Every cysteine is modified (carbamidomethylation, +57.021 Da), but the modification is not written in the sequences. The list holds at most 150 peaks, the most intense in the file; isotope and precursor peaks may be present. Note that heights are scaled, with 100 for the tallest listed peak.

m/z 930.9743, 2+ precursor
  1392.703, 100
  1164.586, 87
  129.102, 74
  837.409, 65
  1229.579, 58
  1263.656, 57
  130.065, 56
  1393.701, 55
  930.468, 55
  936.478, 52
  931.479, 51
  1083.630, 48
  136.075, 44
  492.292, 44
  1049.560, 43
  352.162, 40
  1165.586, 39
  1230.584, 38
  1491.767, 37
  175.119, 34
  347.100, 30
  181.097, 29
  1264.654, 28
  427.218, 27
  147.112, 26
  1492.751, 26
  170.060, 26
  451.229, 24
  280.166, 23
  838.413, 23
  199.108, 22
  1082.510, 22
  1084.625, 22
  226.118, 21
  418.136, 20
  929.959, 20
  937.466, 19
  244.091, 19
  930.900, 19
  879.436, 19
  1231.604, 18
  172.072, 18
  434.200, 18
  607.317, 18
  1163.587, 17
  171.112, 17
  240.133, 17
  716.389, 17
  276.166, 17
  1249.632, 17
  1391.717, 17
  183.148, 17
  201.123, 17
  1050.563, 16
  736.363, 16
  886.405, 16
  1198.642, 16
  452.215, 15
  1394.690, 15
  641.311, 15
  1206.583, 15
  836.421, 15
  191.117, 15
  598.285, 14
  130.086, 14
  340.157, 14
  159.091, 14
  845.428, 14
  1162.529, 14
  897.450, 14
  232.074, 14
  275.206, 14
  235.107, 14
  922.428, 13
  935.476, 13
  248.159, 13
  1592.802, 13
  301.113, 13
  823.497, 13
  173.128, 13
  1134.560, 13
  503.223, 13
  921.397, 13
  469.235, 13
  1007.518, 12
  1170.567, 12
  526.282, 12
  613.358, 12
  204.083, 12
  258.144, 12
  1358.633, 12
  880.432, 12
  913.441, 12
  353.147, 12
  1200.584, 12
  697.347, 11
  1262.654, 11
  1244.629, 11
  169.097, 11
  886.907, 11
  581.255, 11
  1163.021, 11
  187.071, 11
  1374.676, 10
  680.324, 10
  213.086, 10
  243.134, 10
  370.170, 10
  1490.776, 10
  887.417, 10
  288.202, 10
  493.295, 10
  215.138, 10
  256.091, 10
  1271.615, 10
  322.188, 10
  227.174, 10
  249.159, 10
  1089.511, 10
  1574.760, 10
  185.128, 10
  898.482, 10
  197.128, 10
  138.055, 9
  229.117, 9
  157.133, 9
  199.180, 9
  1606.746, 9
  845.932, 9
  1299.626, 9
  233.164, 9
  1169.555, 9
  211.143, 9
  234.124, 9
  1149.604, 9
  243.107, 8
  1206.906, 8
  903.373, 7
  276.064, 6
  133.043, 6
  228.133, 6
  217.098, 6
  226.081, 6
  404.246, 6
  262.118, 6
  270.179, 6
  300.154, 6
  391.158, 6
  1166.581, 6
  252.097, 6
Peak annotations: y1 +R at 175.119 | y2 +F at 322.188 | y4 +GL at 492.292 | y5 +N(deam) at 607.317 | y6 +E at 736.363 | y7 +T at 837.409 | y8 +V at 936.478 | y9 +L at 1049.560 | y10 +D at 1164.586 | y11 +V at 1263.656 | y12 +E at 1392.703 | y13 +V at 1491.767 | y14 +T at 1592.802 | y15++ +P at 845.428 | b2 +GN at 172.072 | b4 +PT at 370.170 | b5 +V at 469.235 | b6 +E at 598.285 | b7 +V at 697.347 | y12-H2O at 1374.676 | y15-H2O++ at 836.421 | b3-NH3 at 252.097 | b4-H2O at 352.162 | b4-NH3 at 353.147 | b5-H2O at 451.229 | b5-NH3 at 452.215 | b6-NH3 at 581.255 | b7-NH3 at 680.324 | b10-NH3 at 1007.518 | internal PTVE at 427.218 | internal PTVEV at 526.282 | internal PTVEVD at 641.311 | y4 iso1 at 493.295 | y7 iso1 at 838.413 | y15++ iso1 at 845.932 | y9 iso1 at 1050.563 | y10 iso1 at 1165.586 | y10 iso2 at 1166.581 | y11 iso1 at 1264.654 | y12 iso1 at 1393.701
Rank 1: GNPTVEVDLVTEN(deam)GLFR
Confidence: 98%
Mods: deamidation on N13 | Elemental formula: C81H129N21O29 | Calculated mass: 1859.9265 Da | Mass error: +4.0 ppm | Share of listed intensity explained: 37% | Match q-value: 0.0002 | Measured neutral mass: 1859.934 Da | Order taken from the database: G1-N2, G14-L15

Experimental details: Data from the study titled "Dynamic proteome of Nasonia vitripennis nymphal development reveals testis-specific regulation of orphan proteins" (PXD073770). Biological source: Nasonia vitripennis. The enzyme used for digestion was trypsin. The measurements were made on Q Exactive HF.